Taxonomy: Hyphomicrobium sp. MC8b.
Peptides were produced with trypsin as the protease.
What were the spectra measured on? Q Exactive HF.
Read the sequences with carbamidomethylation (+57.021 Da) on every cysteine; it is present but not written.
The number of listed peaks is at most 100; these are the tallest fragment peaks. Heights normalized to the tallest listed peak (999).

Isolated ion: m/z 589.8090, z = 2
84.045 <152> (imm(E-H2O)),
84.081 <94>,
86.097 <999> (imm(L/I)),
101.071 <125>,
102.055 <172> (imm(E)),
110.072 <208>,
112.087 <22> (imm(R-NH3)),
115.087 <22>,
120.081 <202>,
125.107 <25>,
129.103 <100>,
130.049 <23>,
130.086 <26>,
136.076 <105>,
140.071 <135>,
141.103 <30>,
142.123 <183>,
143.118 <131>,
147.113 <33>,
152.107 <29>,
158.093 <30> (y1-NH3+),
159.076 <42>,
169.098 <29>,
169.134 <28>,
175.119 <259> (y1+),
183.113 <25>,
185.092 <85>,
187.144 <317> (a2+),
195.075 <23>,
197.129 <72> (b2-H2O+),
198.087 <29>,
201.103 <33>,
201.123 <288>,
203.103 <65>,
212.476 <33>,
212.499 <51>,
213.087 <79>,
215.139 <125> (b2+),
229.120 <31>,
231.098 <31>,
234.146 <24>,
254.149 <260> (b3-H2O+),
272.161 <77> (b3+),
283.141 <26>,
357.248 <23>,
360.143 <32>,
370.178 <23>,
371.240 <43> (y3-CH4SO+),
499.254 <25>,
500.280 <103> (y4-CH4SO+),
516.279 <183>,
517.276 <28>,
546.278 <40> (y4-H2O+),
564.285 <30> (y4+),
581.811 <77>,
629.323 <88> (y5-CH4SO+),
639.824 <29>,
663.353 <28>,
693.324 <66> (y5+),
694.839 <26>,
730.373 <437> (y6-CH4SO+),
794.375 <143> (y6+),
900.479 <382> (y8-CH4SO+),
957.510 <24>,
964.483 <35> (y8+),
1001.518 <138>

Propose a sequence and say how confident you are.
ITGITEEIM[+15.9949]R
Confidence: 99%
Runners-up: none

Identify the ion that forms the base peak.
The annotation at m/z 86.097 is imm(L/I), which stands for the immonium ion of leucine or isoleucine.

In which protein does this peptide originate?
Polyribonucleotide nucleotidyltransferase (pnp, A0A1I7NTK7, Hyphomicrobium facile), residues 511 to 520; it is shared, with other genes numbering 1.

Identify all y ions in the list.
y1, y4, y5, y6 and y8.

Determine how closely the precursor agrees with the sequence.
Computed m/z 589.8079, giving +1.8 ppm error.